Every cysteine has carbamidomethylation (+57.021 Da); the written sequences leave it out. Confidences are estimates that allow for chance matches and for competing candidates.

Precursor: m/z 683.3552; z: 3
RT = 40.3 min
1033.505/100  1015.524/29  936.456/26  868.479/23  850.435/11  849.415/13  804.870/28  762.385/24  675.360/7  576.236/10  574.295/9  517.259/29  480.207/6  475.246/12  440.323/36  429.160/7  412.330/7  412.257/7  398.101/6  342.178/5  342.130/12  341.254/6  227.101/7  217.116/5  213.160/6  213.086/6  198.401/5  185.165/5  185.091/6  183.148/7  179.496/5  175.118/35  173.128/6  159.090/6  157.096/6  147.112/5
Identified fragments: 175.118 is y1 | 475.246 is y3 | 675.360 is y5 | 762.385 is y6 | 849.415 is y7 | 936.456 is y8 | 1033.505 is y9 | 517.259 is y9^2+ | 804.870 is y14^2+ | 341.254 is b3 | 440.323 is b4 | 868.479 is b8 | 412.330 is a4 | 157.096 is PS-28 internal | 185.091 is PS internal | 185.165 is LV-28 internal | 213.160 is LV internal | 227.101 is PE internal | 342.130 is PED internal | 429.160 is PEDS internal
Likeliest peptide: KLVVPEDSFPSSSSLYHR
Match confidence: 99%
Molecular formula: C92H142N24O29
Calculated monoisotopic mass: 2047.0375 Da
Share of listed intensity explained: 75%
Bonds covered: 10 of 17
Species: Toxoplasma gondii
Precursor neutral mass: 2047.044 Da

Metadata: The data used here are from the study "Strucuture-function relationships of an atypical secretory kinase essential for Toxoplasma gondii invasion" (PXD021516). This one is from Toxoplasma gondii GT1. Enzymatic digestion was performed using trypsin. These spectra were measured on Q Exactive Plus.